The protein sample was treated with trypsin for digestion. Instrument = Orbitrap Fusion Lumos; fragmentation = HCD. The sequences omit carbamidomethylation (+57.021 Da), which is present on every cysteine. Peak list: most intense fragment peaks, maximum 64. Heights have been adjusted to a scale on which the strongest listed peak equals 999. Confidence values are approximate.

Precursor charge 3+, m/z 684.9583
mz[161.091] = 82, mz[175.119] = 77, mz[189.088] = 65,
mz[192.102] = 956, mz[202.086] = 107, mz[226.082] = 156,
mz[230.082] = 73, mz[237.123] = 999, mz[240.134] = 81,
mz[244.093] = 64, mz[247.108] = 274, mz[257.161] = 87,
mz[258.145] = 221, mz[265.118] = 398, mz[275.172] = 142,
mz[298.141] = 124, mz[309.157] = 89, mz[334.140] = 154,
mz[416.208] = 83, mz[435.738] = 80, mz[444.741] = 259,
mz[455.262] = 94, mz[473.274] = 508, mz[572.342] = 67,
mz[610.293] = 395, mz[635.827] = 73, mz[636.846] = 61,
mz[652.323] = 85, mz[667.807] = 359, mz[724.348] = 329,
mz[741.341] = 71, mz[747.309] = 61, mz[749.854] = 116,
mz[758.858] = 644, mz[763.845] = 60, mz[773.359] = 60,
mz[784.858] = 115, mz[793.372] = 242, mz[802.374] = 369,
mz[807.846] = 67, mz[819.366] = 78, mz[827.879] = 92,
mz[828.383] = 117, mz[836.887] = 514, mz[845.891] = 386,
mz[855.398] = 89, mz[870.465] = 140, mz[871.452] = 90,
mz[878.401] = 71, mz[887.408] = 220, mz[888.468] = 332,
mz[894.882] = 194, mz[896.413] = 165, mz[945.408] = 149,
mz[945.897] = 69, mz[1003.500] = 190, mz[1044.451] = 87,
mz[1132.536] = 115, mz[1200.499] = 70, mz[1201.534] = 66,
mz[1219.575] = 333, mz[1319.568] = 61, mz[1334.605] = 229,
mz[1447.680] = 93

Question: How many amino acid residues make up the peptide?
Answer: It has 17 residues.

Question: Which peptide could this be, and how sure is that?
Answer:
#1 YTSSS(+79.97)LDSEDCRVPTQK, 0.99

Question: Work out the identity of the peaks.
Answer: internal TS-CO 161.091, internal TS 189.088, a_2 237.123, b_2-H2O 247.108, y_2-H2O 257.161, y_2-NH3 258.145, b_2 265.118, y_2 275.172, b_3-H2O 334.140, internal CRV 416.208, y_7-H2O++ 435.738, y_7++ 444.741, y_4-H2O 455.262, y_4 473.274, y_5 572.342, y_10++ 610.293, y_11++ 667.807, y_12++ 724.348, y_13-H3PO4++ 758.858, y_14-H3PO4++ 802.374, y_13++ 807.846, y_15-H3PO4++ 845.891, y_7-H2O 870.465, y_7-NH3 871.452, y_7 888.468, y_15++ 894.882, y_16-H3PO4++ 896.413, y_16++ 945.408, y_8 1003.500, y_9 1132.536, y_10 1219.575, y_11 1334.605, y_12 1447.680